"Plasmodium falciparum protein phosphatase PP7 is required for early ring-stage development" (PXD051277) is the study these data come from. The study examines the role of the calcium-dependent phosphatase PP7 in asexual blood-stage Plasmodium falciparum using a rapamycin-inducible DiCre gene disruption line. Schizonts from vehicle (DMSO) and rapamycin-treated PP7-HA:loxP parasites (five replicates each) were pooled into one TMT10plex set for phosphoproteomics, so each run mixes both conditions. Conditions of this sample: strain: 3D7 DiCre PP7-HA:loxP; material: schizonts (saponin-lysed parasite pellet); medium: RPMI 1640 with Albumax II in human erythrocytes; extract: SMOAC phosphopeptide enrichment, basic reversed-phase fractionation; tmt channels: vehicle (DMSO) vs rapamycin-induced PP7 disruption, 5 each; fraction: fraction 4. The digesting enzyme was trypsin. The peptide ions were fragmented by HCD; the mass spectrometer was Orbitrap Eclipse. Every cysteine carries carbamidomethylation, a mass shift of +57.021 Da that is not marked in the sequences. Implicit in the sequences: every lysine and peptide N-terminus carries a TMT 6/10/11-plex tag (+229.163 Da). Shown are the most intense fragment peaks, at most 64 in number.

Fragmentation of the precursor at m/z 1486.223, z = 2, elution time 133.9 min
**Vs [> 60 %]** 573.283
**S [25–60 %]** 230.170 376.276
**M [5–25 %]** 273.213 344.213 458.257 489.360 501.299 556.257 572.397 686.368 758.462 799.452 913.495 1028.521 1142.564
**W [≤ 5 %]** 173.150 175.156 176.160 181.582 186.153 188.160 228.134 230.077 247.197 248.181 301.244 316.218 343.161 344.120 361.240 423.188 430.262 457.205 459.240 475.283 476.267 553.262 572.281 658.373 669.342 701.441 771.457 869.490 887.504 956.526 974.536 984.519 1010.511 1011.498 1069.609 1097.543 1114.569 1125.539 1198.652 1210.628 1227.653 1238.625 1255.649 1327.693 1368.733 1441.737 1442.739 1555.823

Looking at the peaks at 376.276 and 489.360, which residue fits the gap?
The two peaks differ by 113.084; this matches leucine or isoleucine (L/I), residue mass 113.084.

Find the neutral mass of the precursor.
The calculation (m/z − 1.00728) × 2 returns 2970.431 Da.

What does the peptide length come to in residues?
The peptide has 21 residues.

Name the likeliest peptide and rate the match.
NNDILNDNILNEELS[+79.9663]EGEM[+15.9949]IK
Estimated probability: 0.99

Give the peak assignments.
376.276: y1; 489.360: y2; 344.213: b1; 458.257: b2; 573.283: b3; 686.368: b4; 799.452: b5; 913.495: b6; 1028.521: b7; 1142.564: b8; 1255.649: b9; 1368.733: b10; 572.397: y3-CH4SO; 701.441: y4-CH4SO; 758.462: y5-CH4SO; 887.504: y6-CH4SO; 556.257: b3-NH3; 669.342: b4-NH3; 1010.511: b7-H2O; 1011.498: b7-NH3; 1125.539: b8-NH3; 1238.625: b9-NH3; 316.218: a1; 430.262: a2; 658.373: a4; 771.457: a5; 1114.569: a8; 1227.653: a9; 228.134: internal LN; 230.077: internal ND; 343.161: internal NDI; 344.120: internal NDN; 457.205: internal LNDN; 230.170: whole tag

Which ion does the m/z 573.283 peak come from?
What appears at m/z 573.283 is b3, namely the first 3 residues (NND), charge 1+.

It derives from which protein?
U4/U6.U5 small nuclear ribonucleoprotein, putative (PF3D7_0818000, C0H4V5), residues 302 to 322.

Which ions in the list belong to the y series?
y1 and y2.